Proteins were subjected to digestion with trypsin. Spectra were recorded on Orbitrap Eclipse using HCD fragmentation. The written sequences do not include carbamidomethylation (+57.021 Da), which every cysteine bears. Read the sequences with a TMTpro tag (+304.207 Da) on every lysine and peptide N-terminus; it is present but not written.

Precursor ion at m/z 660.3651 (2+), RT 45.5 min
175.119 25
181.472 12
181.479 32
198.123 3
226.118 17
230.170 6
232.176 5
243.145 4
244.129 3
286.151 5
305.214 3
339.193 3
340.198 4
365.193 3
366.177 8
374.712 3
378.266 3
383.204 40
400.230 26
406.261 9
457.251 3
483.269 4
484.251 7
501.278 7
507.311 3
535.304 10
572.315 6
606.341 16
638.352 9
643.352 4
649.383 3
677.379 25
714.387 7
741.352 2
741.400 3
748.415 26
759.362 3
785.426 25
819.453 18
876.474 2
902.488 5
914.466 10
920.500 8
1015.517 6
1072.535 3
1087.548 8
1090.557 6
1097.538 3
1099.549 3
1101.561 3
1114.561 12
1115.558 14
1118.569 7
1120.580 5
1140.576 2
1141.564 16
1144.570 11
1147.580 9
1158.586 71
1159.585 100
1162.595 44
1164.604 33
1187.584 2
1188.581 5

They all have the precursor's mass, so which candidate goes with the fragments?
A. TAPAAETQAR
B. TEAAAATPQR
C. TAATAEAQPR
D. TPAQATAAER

Candidate B.

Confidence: secure
Peak assignments: 175.119 y1, 226.118 int. AAT-H2O, 244.129 int. AAT, 286.151 y2-NH3, 305.214 whole tag, 378.266 a1, 383.204 y3-NH3, 400.230 y3, 406.261 b1, 483.269 y4-H2O, 484.251 y4-NH3, 501.278 y4, 507.311 a2, 535.304 b2, 572.315 y5, 606.341 b3, 643.352 y6, 649.383 a4, 677.379 b4, 714.387 y7, 748.415 b5, 785.426 y8, 819.453 b6, 902.488 b7-H2O, 914.466 y9, 920.500 b7